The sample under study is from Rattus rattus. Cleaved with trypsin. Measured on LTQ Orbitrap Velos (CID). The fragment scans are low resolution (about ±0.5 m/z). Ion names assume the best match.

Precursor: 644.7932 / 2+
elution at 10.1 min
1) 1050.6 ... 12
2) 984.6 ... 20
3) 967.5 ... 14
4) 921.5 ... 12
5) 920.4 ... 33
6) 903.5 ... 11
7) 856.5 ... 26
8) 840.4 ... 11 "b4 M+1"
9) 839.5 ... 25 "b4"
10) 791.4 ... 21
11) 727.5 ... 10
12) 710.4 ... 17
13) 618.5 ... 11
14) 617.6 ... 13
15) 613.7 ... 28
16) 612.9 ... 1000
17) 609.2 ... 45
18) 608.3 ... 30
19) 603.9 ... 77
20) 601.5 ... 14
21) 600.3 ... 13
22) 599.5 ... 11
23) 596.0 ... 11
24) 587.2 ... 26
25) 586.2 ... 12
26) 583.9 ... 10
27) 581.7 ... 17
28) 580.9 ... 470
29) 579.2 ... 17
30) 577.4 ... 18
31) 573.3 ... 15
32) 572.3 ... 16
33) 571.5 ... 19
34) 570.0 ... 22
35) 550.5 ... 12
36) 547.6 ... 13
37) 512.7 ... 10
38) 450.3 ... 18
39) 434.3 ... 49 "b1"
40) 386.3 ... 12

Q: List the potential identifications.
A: [+304.2054]-EM[+15.9949]EEQM[+15.9949]R
P(correct): 99%
Alternatives: none

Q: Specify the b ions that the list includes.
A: b1 and b4.

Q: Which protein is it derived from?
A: Splicing factor proline and glutamine rich (Sfpq, A0ABZ3NND6, Rattus norvegicus), residues 597 to 603 (not unique: other genes encoding it, 1).

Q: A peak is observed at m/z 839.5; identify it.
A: The peak at m/z 839.5 is the ion b4, which here means the first 4 residues (EMEE), charge 1+.

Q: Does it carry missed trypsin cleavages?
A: There are none.